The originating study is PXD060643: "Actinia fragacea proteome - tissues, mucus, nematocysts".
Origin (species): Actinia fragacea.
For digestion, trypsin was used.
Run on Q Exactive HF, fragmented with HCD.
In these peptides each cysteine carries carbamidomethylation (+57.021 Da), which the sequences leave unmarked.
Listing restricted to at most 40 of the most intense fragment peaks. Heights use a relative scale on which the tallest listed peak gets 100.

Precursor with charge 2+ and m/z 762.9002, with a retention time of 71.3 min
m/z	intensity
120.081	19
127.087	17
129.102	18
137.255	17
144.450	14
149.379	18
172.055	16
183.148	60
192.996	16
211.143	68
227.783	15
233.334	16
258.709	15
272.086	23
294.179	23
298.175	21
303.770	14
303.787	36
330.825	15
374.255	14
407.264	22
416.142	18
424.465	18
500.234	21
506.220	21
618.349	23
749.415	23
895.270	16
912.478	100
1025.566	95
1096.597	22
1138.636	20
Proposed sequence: DSSPLLYENVLFK
Conf.: firm, 99%
PTMs: none | Precursor mass error: -0.9 ppm | Bonds covered: 7 of 12 | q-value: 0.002 | Termini: one end was not made by the enzyme
Labelled peaks:
120.081	19	imm F
127.087	17	none
129.102	18	y1-18
137.255	17	none
144.450	14	none
149.379	18	none
172.055	16	none
183.148	60	internal PL-28
192.996	16	none
211.143	68	internal PL
227.783	15	none
233.334	16	none
258.709	15	none
272.086	23	b3-18
294.179	23	y2
298.175	21	internal SPL
303.770	14	none
303.787	36	none
330.825	15	none
374.255	14	none
407.264	22	y3
416.142	18	none
424.465	18	none
500.234	21	b5
506.220	21	internal YENV
618.349	23	y10(2+)
749.415	23	y6
895.270	16	none
912.478	100	y7
1025.566	95	y8
1096.597	22	none
1138.636	20	y9